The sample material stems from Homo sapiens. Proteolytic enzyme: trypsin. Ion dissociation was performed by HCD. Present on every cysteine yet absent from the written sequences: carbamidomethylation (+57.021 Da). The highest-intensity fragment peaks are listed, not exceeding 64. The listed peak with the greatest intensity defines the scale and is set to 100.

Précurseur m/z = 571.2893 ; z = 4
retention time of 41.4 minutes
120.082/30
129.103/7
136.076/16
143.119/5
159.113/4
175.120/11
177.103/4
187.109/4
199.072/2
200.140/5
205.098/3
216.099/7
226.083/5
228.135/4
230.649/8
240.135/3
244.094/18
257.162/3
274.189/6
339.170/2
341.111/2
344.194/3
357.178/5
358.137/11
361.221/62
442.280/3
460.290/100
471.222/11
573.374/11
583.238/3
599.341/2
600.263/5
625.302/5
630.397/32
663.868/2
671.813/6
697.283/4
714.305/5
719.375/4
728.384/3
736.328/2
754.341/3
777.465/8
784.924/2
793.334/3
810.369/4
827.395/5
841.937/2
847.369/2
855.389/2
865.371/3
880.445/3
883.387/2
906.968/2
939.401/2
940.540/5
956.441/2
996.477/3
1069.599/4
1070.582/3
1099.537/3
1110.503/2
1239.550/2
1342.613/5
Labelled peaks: 460.290 [y4]; 361.221 [y3]; 630.397 [y6]; 120.082 [F immonium]; 244.094 [b2]; 136.076 [Y immonium]; 358.137 [b3]; 471.222 [b4]; 175.120 [y1]; 573.374 [y5]; 230.649 [y4²⁺]; 777.465 [y7]; 216.099 [a2]; 671.813 [b11²⁺]; 274.189 [y2]; 200.140 [int NL-CO]; 226.083 [b2-H2O]; 827.395 [b7]; 600.263 [b5]; 714.305 [b6]; 1342.613 [b11]; 357.178 [int ENL]; 719.375 [y12-H2O²⁺]; 177.103 [int FG-CO]; 697.283 [b6-NH3]; 159.113 [int VS-CO]; 228.135 [int NL]; 810.369 [b7-NH3]; 187.109 [int VS]; 728.384 [y12²⁺]; 583.238 [b5-NH3]; 257.162 [y2-NH3]; 205.098 [int FG]; 442.280 [y4-H2O]; 344.194 [y3-NH3]; 996.477 [b17-NH3²⁺]; 841.937 [y14²⁺]; 855.389 [b14²⁺]; 341.111 [b3-NH3]; 939.401 [b8-NH3]; 339.170 [int ENL-H2O]; 784.924 [y13²⁺]; 599.341 [y10²⁺]; 956.441 [b8]
Call: NENLENLEEKEYFGIVSVR
Match confidence: almost certain
Alternative assignments: n/a
Mods: none
Elemental formula: C100H156N26O35
Precursor neutral mass: 2281.128 Da